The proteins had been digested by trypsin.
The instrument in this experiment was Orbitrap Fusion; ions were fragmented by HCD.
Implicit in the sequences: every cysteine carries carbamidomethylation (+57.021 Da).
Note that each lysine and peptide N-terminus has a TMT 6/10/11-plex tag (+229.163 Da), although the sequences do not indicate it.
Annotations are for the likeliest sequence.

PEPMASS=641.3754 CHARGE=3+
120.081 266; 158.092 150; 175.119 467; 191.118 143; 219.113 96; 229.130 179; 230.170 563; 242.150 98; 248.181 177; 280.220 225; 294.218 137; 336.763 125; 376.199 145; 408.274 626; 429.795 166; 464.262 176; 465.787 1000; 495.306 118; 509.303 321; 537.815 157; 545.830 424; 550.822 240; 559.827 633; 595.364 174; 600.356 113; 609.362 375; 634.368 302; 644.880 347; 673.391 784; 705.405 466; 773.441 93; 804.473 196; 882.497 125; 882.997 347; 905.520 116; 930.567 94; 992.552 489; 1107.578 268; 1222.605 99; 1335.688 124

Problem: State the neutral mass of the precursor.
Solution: 1921.104 Da, where the mass equals 3 times (m/z − 1.00728).

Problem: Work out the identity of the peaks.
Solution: 120.081 is imm F; 158.092 is y1-NH3; 175.119 is y1; 191.118 is int AF-CO; 219.113 is int AF; 229.130 is y2-NH3; 230.170 is intact tag; 242.150 is int AGI; 294.218 is b1^2; 376.199 is y3-NH3; 408.274 is b3^2; 464.262 is y4; 465.787 is b4^2; 509.303 is b5^2; 550.822 is b6-H2O^2; 559.827 is b6^2; 600.356 is b7-H2O^2; 609.362 is b7^2; 634.368 is y6; 644.880 is b8^2; 673.391 is b9^2; 705.405 is y7; 804.473 is y8; 905.520 is y9; 930.567 is b4; 992.552 is y10; 1107.578 is y11; 1222.605 is y12; 1335.688 is y13

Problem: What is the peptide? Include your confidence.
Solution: KLDDSTVAGIAFAR (99%)

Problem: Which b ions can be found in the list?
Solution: b1, b3, b4, b5, b6, b7, b8 and b9.

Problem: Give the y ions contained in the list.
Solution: y1, y4, y6, y7, y8, y9, y10, y11, y12 and y13.

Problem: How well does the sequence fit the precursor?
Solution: The calculated m/z comes out at 641.3752, for an error of +0.3 ppm.